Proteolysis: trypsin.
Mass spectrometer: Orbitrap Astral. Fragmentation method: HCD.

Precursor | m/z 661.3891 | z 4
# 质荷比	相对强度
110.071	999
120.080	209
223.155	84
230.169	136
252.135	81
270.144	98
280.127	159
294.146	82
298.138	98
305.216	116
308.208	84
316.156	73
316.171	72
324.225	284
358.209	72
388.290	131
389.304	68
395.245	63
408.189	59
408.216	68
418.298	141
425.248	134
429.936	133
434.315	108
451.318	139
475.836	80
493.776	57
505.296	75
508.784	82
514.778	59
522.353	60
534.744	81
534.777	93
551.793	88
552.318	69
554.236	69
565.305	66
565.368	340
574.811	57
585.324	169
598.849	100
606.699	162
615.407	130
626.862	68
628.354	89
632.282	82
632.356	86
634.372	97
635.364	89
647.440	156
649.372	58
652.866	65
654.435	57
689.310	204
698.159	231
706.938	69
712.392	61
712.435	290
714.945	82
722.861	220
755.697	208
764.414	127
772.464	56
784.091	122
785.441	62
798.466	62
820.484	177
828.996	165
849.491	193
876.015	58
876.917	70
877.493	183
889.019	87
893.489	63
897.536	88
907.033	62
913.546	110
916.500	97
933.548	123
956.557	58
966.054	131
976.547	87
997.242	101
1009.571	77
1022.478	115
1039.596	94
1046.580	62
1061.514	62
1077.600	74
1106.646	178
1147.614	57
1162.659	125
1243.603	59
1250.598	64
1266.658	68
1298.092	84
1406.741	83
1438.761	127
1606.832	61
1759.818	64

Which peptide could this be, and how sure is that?
[TMTpro]-IFFHHLDNLRPSLTPVK[TMTpro] 99%

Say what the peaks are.
immonium H at 110.071; immonium F at 120.080; cleaved tag at 305.216; y3(2+) at 324.225; b1 at 418.298; b4(2+) at 425.248; y1 at 451.318; b5(2+) at 493.776; b2 at 565.368; b13(3+) at 632.356; y3 at 647.440; b9-H2O(2+) at 712.392; b3 at 712.435; y10(2+) at 714.945; y11(2+) at 772.464; y12-NH3(2+) at 820.484; y12(2+) at 828.996; b4 at 849.491; y13-NH3(2+) at 889.019; y13(2+) at 897.536; y14(2+) at 966.054; y15(2+) at 1039.596

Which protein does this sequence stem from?
WD repeat and FYVE domain-containing protein 3 (WDFY3, Q8IZQ1), residues 3000 to 3016.

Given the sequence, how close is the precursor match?
The error is -3.0 ppm, given a calculated m/z of 661.3911.

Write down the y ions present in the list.
y1, y3, y10, y11, y12, y13, y14 and y15.

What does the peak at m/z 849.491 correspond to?
The peak at m/z 849.491 is assigned to b4, which represents the first 4 residues (IFFH), charge 1+.